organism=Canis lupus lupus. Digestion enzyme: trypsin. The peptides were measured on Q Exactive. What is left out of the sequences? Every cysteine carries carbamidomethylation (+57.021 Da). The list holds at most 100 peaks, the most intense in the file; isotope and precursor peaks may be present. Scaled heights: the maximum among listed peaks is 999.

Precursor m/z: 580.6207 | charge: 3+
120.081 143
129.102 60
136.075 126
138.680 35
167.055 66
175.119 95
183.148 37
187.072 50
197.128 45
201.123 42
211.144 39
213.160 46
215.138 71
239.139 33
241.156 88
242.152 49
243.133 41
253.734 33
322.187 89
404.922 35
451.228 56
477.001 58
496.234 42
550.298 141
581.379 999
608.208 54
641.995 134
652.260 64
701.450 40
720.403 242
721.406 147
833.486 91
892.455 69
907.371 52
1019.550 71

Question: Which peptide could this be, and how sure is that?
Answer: TCMSQLGELGLVEFR
Chance of being right: 99%
Next best: none close

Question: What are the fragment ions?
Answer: 175.119 -> y1; 322.187 -> y2; 451.228 -> y3; 550.298 -> y4; 720.403 -> y6; 833.486 -> y7; 1019.550 -> y9; 907.371 -> b8; 187.072 -> int GE; 213.160 -> int LV; 215.138 -> int EL-28; 242.152 -> int QL; 243.133 -> int EL; 120.081 -> imm. F; 721.406 -> y6 M+1

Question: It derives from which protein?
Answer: V-type proton ATPase subunit a (TCIRG1, A0A8C0S1E8), residues 24 to 38.

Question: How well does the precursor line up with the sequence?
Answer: +1.2 ppm, based on a calculated m/z of 580.6200.

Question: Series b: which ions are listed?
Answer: b8.

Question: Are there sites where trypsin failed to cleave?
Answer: No, none.